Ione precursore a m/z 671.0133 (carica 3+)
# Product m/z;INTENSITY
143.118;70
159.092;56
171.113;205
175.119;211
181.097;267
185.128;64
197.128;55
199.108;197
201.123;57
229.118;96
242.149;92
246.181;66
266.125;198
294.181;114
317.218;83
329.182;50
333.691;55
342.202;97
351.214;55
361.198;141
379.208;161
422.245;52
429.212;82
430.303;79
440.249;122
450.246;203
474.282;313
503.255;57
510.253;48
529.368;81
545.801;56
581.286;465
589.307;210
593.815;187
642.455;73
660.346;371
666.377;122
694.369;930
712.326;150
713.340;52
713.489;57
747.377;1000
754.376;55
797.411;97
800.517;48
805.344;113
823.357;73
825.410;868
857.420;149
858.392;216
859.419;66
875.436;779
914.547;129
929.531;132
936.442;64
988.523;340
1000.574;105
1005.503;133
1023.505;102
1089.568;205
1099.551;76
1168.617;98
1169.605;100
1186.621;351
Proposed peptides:
#1 AGHIAMLMPTLQSADLWR	99%
Mods: none
Chemical formula: C89H143N25O24S2
Protein match: Proline--tRNA ligase (proS, A1B1L0)
Protein positions: 64-81
Organism: Paracoccus denitrificans
Order not fixed by the main ion series: A1-H3
Annotated peaks: 159.092 imm W | 171.113 int. PT-CO | 175.119 y1 | 181.097 int. PT-H2O | 185.128 int. IA | 199.108 int. PT | 201.123 int. DL-CO | 229.118 int. DL | 242.149 int. LQ | 266.125 b3 | 329.182 int. LQS | 351.214 a4 | 361.198 y2 | 379.208 b4 | 429.212 y7-H2O^2 | 440.249 int. PTLQ | 450.246 b5 | 474.282 y3 | 503.255 b10-H2O^2 | 581.286 b6 | 589.307 y4 | 593.815 y10^2 | 660.346 y5 | 666.377 a7 | 694.369 b7 | 747.377 y6 | 797.411 a8 | 825.410 b8 | 857.420 y7-H2O | 875.436 y7 | 988.523 y8 | 1005.503 b10-H2O | 1023.505 b10 | 1089.568 y9 | 1168.617 y10-H2O | 1186.621 y10

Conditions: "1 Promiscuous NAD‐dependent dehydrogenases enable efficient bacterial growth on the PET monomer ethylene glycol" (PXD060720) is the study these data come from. Sampled organism(s): Paracoccus denitrificans SD1. Recorded for this sample: material: cells. The digestion used trypsin. Acquisition details: instrument Orbitrap Exploris 480, fragmentation HCD.